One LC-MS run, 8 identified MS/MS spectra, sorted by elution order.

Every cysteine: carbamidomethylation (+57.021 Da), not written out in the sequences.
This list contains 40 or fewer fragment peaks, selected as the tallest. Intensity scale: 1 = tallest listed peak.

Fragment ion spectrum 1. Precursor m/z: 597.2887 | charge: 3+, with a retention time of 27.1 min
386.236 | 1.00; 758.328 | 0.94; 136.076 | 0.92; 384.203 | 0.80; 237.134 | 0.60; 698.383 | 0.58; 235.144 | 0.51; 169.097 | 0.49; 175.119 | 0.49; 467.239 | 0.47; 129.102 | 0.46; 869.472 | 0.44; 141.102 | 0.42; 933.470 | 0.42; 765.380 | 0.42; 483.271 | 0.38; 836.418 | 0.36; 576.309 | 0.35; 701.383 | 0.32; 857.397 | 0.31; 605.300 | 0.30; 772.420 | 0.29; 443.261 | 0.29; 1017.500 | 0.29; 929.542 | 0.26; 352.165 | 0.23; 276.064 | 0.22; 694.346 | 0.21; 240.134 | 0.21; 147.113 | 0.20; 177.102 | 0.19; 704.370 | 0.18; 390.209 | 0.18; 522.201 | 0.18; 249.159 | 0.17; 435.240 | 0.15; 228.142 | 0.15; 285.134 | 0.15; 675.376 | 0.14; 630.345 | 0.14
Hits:
#1 VHFVCDVPAASLM(+15.99)AEK - 0.90
Modifications: oxidation on M13; Precursor error: -5.4 ppm; Source protein: PEP-utilising enzyme (VSAL_I1726, B6EN01); Taxon: Aliivibrio salmonicida
Identified fragments: 129.102 (y1-H2O); 147.113 (y1); 237.134 (b2); 240.134 (internal-PAA); 384.203 (b3); 435.240 (y9-CH4SO++); 467.239 (y9++); 483.271 (b4); 522.201 (internal-FVCD); 630.345 (y6-CH4SO); 694.346 (y6); 701.383 (y7-CH4SO); 758.328 (b6); 765.380 (y7); 772.420 (y8-CH4SO); 836.418 (y8); 857.397 (b7); 869.472 (y9-CH4SO); 933.470 (y9)

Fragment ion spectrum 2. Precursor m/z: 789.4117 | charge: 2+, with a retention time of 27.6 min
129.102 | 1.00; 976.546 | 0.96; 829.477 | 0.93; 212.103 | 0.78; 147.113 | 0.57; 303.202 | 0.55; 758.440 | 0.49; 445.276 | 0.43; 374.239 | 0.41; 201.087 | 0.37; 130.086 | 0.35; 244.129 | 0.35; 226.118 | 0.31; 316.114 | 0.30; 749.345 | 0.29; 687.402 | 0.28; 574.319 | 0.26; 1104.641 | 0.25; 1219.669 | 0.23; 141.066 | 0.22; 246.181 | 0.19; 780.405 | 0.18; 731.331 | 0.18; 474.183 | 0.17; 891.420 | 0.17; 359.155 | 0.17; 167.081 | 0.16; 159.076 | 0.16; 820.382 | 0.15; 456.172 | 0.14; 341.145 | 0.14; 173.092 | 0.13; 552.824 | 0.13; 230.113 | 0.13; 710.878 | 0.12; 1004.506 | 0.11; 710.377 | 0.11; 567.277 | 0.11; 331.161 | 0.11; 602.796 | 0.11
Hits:
#1 GTAEDKFAALEAAGVK - 0.99
Modifications: none; Precursor error: -0.5 ppm; Source protein: Succinate--CoA ligase [ADP-forming] subunit alpha (sucD, B6EHV7); Taxon: Aliivibrio salmonicida
Identified fragments: 129.102 (y1-H2O); 130.086 (y1-NH3); 141.066 (b2-H2O); 147.113 (y1); 159.076 (b2); 173.092 (internal-TA); 201.087 (internal-AE); 212.103 (b3-H2O); 230.113 (b3); 244.129 (internal-DK); 246.181 (y2); 303.202 (y3); 316.114 (internal-AED); 331.161 (a4); 341.145 (b4-H2O); 359.155 (b4); 374.239 (y4); 445.276 (y5); 456.172 (b5-H2O); 474.183 (b5); 552.824 (y11++); 567.277 (b11++); 574.319 (y6); 602.796 (b12++); 687.402 (y7); 710.377 (y14++); 710.878 (y14++ isotope); 731.331 (b7-H2O); 749.345 (b7); 758.440 (y8); 780.405 (precursor-H2O++); 820.382 (b8); 829.477 (y9); 891.420 (b9); 976.546 (y10); 1004.506 (b10); 1104.641 (y11); 1219.669 (y12)

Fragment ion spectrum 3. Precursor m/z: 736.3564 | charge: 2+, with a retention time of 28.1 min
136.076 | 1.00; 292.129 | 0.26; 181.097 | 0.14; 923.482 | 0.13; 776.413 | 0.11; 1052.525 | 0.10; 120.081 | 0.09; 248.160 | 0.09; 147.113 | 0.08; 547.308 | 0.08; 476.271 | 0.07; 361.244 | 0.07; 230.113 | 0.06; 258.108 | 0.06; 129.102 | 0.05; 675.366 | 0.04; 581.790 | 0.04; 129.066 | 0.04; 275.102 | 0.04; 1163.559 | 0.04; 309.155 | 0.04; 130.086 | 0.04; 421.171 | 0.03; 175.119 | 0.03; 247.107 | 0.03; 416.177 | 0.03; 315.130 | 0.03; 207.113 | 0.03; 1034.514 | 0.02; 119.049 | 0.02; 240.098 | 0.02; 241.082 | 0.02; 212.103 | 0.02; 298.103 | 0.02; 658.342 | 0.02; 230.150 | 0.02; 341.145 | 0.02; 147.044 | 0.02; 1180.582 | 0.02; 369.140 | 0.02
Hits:
#1 GAYQEFTQADLTK - 0.99
Modifications: none; Precursor error: -0.6 ppm; Source protein: ADP-L-glycero-D-manno-heptose-6-epimerase (hldD, B6EPB6); Taxon: Aliivibrio salmonicida
Identified fragments: 120.081 (Imm-F); 129.066 (b2); 129.102 (y1-H2O); 130.086 (y1-NH3); 136.076 (Imm-Y); 147.113 (y1); 212.103 (internal-TQ-H2O); 230.113 (internal-TQ); 230.150 (y2-H2O); 240.098 (internal-QE-H2O); 248.160 (y2); 258.108 (internal-QE); 292.129 (b3); 315.130 (internal-QAD); 361.244 (y3); 416.177 (internal-TQAD); 421.171 (internal-YQE); 476.271 (y4); 547.308 (y5); 581.790 (y10-H2O++); 658.342 (y6-NH3); 675.366 (y6); 776.413 (y7); 923.482 (y8); 1034.514 (y9-H2O); 1052.525 (y9); 1163.559 (y10-NH3); 1180.582 (y10)

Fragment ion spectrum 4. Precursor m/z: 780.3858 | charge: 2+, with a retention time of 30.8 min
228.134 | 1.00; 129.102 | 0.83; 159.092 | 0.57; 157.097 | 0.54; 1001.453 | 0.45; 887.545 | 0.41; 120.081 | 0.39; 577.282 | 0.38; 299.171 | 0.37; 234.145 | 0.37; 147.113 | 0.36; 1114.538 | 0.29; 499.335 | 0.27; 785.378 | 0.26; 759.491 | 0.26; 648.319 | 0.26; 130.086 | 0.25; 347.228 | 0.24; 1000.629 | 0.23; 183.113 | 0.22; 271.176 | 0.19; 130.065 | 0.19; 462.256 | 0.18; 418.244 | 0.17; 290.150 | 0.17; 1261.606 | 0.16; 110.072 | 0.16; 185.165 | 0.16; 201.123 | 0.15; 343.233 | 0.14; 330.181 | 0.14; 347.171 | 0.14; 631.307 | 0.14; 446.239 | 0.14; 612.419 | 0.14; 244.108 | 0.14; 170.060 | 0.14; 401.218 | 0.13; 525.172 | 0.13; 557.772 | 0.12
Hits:
#1 GVAAFLSEHADDLSK - 0.99
Modifications: none; Precursor error: -3.6 ppm; Source protein: Thioredoxin peroxidase (VSAL_I2441, B6EK71); Taxon: Aliivibrio salmonicida
Identified fragments: 110.072 (Imm-H); 120.081 (Imm-F); 129.102 (a2); 130.086 (y1-NH3); 147.113 (y1); 157.097 (b2); 183.113 (internal-LS-H2O); 201.123 (internal-LS); 228.134 (b3); 234.145 (y2); 271.176 (a4); 290.150 (internal-AAF); 299.171 (b4); 347.228 (y3); 418.244 (a5); 446.239 (b5); 462.256 (y4); 557.772 (y10++); 577.282 (y5); 631.307 (y11++); 648.319 (y6); 785.378 (y7); 1001.453 (y9); 1114.538 (y10); 1261.606 (y11)

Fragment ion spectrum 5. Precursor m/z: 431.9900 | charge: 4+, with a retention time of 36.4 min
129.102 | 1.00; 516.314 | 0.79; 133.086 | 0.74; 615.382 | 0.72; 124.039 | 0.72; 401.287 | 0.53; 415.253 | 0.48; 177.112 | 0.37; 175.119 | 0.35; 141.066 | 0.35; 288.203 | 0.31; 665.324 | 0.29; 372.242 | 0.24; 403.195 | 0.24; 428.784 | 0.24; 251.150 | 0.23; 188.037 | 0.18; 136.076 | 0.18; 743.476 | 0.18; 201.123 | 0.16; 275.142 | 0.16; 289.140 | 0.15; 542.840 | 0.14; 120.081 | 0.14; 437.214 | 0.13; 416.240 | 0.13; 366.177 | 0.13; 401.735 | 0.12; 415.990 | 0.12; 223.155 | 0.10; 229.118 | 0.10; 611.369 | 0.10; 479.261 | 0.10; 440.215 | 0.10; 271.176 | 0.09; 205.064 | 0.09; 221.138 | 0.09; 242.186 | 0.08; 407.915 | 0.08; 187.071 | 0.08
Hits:
#1 GM(+15.99)GELHLDIKVDILR - 0.99
Modifications: oxidation on M2; Precursor error: +1.0 ppm; Source protein: Elongation factor G (fusA, B6ENH1); Taxon: Aliivibrio salmonicida
Identified fragments: 141.066 (b2-CH4SO); 175.119 (y1); 205.064 (b2); 271.176 (y2-NH3); 288.203 (y2); 366.177 (internal-HLD); 372.242 (y6++); 401.287 (y3); 407.915 (y10+++); 415.990 (precursor-CH4SO++++); 416.240 (precursor-CH4SO++++ isotope); 428.784 (y7++); 437.214 (internal-GELH); 440.215 (b5-CH4SO); 479.261 (internal-LHLD); 516.314 (y4); 542.840 (y9++); 611.369 (y10++); 615.382 (y5); 743.476 (y6)

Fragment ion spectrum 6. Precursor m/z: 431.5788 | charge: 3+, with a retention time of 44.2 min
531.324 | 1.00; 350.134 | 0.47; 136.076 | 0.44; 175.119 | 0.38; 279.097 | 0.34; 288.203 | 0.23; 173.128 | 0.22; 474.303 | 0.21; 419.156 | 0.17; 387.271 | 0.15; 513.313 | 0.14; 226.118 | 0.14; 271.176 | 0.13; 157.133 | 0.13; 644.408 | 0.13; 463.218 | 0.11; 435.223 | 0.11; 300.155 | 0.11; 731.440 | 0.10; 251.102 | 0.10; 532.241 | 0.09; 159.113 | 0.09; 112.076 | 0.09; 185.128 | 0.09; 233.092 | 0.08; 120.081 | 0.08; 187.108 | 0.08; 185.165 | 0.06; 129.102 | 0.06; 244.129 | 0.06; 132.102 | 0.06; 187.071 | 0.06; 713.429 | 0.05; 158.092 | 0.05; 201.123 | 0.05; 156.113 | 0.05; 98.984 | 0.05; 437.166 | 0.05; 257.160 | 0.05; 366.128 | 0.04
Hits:
#1 YDAIVSLGSVIR - 0.99
Modifications: none; Precursor error: +0.7 ppm; Source protein: 6,7-dimethyl-8-ribityllumazine synthase (ribH, B6EI99); Taxon: Aliivibrio salmonicida
Identified fragments: 136.076 (Imm-Y); 157.133 (internal-AI-CO); 158.092 (y1-NH3); 159.113 (internal-VS-CO); 173.128 (internal-SL-CO); 175.119 (y1); 185.128 (internal-AI); 187.071 (internal-DA); 187.108 (internal-VS); 201.123 (internal-SL); 226.118 (internal-GSV-H2O); 244.129 (internal-GSV); 251.102 (a2); 257.160 (y5-H2O++); 271.176 (y2-NH3); 279.097 (b2); 288.203 (y2); 300.155 (internal-DAI); 350.134 (b3); 387.271 (y3); 435.223 (a4); 463.218 (b4); 474.303 (y4); 513.313 (y5-H2O); 531.324 (y5); 644.408 (y6); 713.429 (y7-H2O); 731.440 (y7)

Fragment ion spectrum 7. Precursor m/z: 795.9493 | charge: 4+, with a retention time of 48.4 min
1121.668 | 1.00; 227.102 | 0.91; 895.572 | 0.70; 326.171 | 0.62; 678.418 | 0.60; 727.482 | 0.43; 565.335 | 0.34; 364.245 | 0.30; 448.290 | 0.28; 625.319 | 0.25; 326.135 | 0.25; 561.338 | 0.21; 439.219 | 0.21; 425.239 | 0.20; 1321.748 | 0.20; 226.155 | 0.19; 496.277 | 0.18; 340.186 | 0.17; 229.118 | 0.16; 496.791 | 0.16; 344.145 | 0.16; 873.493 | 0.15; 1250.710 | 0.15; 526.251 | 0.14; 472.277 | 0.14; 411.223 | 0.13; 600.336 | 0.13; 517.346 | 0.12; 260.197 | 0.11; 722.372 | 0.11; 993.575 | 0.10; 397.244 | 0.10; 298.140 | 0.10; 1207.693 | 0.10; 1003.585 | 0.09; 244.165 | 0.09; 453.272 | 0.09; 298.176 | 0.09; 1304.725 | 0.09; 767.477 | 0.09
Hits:
#1 EVDLSTIPKPEIIPEVVAEPEPAPITIRK - 0.90
Modifications: none; Precursor error: -0.4 ppm; Source protein: Membrane protein (VSAL_I0101, B6EP60); Taxon: Aliivibrio salmonicida
Identified fragments: 226.155 (internal-PK); 227.102 (internal-PE); 229.118 (b2); 298.140 (internal-AEP); 326.135 (b3-H2O); 326.171 (internal-PEV); 340.186 (internal-PEI); 344.145 (b3); 364.245 (y6++); 425.239 (internal-PEVV); 439.219 (b4-H2O); 448.290 (y8++); 453.272 (internal-PEII); 496.277 (internal-PEVVA); 517.346 (y4); 526.251 (b5-H2O); 561.338 (y10++); 565.335 (internal-PKPEI); 625.319 (internal-PEVVAE); 678.418 (internal-PKPEII); 727.482 (y6); 873.493 (y16++); 895.572 (y8); 1121.668 (y10); 1250.710 (y11); 1321.748 (y12)

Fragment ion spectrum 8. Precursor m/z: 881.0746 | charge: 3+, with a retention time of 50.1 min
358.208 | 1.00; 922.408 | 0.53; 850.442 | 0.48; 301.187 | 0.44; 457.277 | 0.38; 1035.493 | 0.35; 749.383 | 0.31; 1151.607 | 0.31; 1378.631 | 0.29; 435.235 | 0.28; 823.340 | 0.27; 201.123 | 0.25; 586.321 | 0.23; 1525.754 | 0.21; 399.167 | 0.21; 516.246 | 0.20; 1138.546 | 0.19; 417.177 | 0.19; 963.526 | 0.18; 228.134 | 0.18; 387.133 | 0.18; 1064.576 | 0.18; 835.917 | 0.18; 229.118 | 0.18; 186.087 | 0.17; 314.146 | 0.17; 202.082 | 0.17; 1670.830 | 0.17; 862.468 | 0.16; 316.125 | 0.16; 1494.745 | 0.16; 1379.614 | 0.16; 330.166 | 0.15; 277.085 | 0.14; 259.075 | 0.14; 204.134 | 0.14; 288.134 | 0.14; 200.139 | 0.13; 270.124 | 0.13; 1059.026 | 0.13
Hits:
#1 WTEVVEQM(+15.99)AEQGVEM(+15.99)LYEVGPGK - 0.99
Modifications: oxidation on M8 and oxidation on M15; Precursor error: -2.6 ppm; Source protein: Malonyl CoA-acyl carrier protein transacylase (fabD, B6EIZ9); Taxon: Aliivibrio salmonicida
Identified fragments: 204.134 (y2); 270.124 (b2-H2O); 288.134 (b2); 301.187 (y3); 330.166 (internal-TEV); 358.208 (y4); 399.167 (b3-H2O); 417.177 (b3); 457.277 (y5); 516.246 (b4); 586.321 (y6); 749.383 (y7); 862.468 (y8); 1138.546 (y10)

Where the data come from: The sample was prepared from Aliivibrio salmonicida LFI1238. The sample: strain: LFI1238; medium: minimal medium with 1% beta-chitin as sole carbon source; time: mid-exponential phase. The peptides come from proteins digested with trypsin. Acquisition: HCD on Q Exactive.